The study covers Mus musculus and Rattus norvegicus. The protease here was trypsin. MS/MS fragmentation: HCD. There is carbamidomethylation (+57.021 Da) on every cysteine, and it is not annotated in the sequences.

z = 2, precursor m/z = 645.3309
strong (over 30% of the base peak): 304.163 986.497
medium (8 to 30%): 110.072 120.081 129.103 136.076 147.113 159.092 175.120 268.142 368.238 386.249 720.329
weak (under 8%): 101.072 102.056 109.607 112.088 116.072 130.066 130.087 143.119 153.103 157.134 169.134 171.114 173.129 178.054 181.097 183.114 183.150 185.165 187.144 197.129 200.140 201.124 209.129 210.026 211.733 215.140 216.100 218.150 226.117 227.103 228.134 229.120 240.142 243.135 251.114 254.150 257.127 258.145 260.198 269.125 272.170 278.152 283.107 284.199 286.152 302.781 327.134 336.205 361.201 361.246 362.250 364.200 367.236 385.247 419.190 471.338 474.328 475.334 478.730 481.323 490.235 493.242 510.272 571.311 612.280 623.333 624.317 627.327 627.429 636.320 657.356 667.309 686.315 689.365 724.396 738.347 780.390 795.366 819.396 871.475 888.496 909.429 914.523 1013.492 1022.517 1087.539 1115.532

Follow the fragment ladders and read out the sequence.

In neutral form, the 2+ precursor at m/z 645.3309 has a mass of 1288.647 Da.

y ladder (C-terminus first), start = water + proton (19.018):
y1 175.120: +156.102 = R
y2 304.163: +129.043 = E
y3 419.190: +115.027 = D
y5 667.309: +248.119 = a gap, perhaps F + T
y6 780.390: +113.081 = L/I
y7 909.429: +129.039 = E
y8 1022.517: +113.088 = L/I
Subtracting the last y ion from MH+: 267.14 = an open gap

b series read N-terminus first; origin at a proton (1.007):
b? 268.142: +267.135 = an open gap
b? 510.272: +242.130 = a gap, perhaps E + L/I, or K + N
b? 724.396: +214.124 = a gap, perhaps L/I + T
b? 871.475: +147.079 = F
b? 986.497: +115.022 = D
b? 1115.532: +129.035 = E
Gap between the last b ion and the whole peptide (MH+, less water): 156.11 = R

b 724.396 plus y 667.309 differs from the neutral mass plus two protons by 101.04 = T

Sequence with mass gaps: <gap 267.135>LELTFDER. L = Leu or Ile.

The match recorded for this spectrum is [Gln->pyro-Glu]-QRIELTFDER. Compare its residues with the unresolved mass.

The gap of 267.135 is [Gln->pyro-Glu]-QR, calculated 267.133.
Whole peptide: calculated 1288.641 Da, measured 1288.647.

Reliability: 0.99
Explained peaks: 101.07 = immonium Q, 102.06 = immonium E, 112.09 = immonium R-NH3, 120.08 = immonium F, 175.12 = y1, 187.14 = int LT-CO, 197.13 = int LT-H2O, 215.14 = int LT, 240.14 = a2, 243.14 = int IE, 251.11 = b2-NH3, 268.14 = b2, 286.15 = y2-H2O, 304.16 = y2, 364.20 = b3-NH3, 419.19 = y3, 493.24 = b4-NH3, 510.27 = b4, 636.32 = precursor-H2O 2+, 667.31 = y5, 724.40 = b6, 780.39 = y6, 871.48 = b7, 909.43 = y7, 986.50 = b8, 1022.52 = y8, 1087.54 = a9, 1115.53 = b9